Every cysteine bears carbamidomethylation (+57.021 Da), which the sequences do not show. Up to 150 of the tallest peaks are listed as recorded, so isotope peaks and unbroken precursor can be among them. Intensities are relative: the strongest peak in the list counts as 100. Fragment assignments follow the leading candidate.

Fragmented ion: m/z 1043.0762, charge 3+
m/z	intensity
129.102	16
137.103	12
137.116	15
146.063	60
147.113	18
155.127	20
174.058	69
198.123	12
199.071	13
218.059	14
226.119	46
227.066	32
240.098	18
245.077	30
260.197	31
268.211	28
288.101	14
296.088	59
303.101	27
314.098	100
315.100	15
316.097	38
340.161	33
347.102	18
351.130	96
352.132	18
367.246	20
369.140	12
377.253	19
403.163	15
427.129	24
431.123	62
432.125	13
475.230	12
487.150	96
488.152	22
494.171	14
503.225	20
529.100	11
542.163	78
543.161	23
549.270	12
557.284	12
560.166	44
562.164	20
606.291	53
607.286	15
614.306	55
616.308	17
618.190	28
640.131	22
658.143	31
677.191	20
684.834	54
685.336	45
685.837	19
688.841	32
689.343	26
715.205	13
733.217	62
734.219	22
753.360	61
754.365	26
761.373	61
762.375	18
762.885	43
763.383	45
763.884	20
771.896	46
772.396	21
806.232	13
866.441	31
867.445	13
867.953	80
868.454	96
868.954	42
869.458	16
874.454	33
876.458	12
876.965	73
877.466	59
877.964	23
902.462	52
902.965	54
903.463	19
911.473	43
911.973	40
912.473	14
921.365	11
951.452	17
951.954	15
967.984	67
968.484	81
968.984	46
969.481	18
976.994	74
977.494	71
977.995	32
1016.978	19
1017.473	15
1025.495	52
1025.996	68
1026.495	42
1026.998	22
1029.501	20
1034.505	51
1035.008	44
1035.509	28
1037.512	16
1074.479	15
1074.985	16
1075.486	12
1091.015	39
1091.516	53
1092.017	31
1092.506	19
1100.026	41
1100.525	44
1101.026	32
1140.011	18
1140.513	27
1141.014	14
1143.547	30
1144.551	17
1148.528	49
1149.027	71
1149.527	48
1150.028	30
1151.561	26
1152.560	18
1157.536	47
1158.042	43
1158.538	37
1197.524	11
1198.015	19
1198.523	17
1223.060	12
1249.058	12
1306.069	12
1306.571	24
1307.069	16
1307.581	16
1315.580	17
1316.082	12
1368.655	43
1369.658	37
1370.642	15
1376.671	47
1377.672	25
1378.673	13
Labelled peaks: 137.116 [y1-H2O], 146.063 [a1], 155.127 [y1], 174.058 [b1], 198.123 [int PQ-CO], 218.059 [int GC], 226.119 [int PQ], 227.066 [int ED-H2O], 245.077 [int ED], 268.211 [y2], 303.101 [b2], 340.161 [int PQN], 347.102 [int GCE], 377.253 [int PLR[+10.0083]], 403.163 [int CEL], 487.150 [b4-H3PO4], 488.152 [b4-H3PO4 iso1], 494.171 [int FGCE], 503.225 [int PQNY], 529.100 [int DS[+79.9663]MD], 557.284 [y4], 614.306 [y5], 616.308 [int PQNYL], 618.190 [b5-H3PO4], 688.841 [y11++], 689.343 [y11++ iso1], 733.217 [b6-H3PO4], 734.219 [b6-H3PO4 iso1], 761.373 [y6], 762.375 [y6 iso1], 762.885 [y12-H2O++], 763.383 [y12-NH3++], 763.884 [y12-NH3++ iso1], 771.896 [y12++], 772.396 [y12++ iso1], 867.953 [y14-H2O++], 868.454 [y14-NH3++], 868.954 [y14-NH3++ iso1], 869.458 [y14-NH3++ iso2], 874.454 [y7], 876.965 [y14++], 877.466 [y14++ iso1], 877.964 [y14++ iso2], 911.473 [y15-H3PO4++], 911.973 [y15-H3PO4++ iso1], 912.473 [y15-H3PO4++ iso2], 951.452 [y15-H2O++], 951.954 [y15-H2O++ iso1], 976.994 [y16-H3PO4++], 977.494 [y16-H3PO4++ iso1], 977.995 [y16-H3PO4++ iso2], 1016.978 [y16-H2O++], 1017.473 [y16-H2O++ iso1], 1034.505 [y17-H3PO4++], 1035.008 [y17-H3PO4++ iso1], 1035.509 [y17-H3PO4++ iso2], 1037.512 [y8], 1100.026 [y18-H3PO4++], 1100.525 [y18-H3PO4++ iso1], 1101.026 [y18-H3PO4++ iso2], 1140.011 [y18-H2O++], 1140.513 [y18-H2O++ iso1], 1141.014 [y18-H2O++ iso2], 1151.561 [y9], 1152.560 [y9 iso1], 1157.536 [y19-H3PO4++], 1158.042 [y19-H3PO4++ iso1], 1158.538 [y19-H3PO4++ iso2], 1197.524 [y19-H2O++], 1198.015 [y19-NH3++], 1198.523 [y19-NH3++ iso1], 1223.060 [y20-H3PO4++], 1306.571 [y21-H3PO4++], 1307.069 [y21-H3PO4++ iso1], 1307.581 [y21-H3PO4++ iso2], 1376.671 [y11], 1377.672 [y11 iso1], 1378.673 [y11 iso2]
Interpretation: [+42.0106]-MEDS[+79.9663]MDMDMS[+79.9663]PLR[+10.0083]PQNYLFGCELK[+8.0142]
Confidence in the match: 0.99
Also possible: none close
PTMs: acetylation on the N-terminus, phosphorylation on S4, phosphorylation on S10, a heavy SILAC label on R13 and a heavy SILAC label on K24
Molecular formula: C112[13C]12H195N25[15N]6O48P2S5
Monoisotopic mass: 3126.2074 Da
Intensity explained: 52%
Backbone bonds with an ion: 13 of 23
Measured neutral mass: 3126.207 Da
Order not shown by the fragments: D3-S10, P11-L12, P14-Q15, C21-E22

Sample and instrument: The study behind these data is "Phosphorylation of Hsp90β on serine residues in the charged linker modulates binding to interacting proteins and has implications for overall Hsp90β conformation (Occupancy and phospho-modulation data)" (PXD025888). Biological source: Homo sapiens. Tandem mass spectra were obtained on Orbitrap Fusion.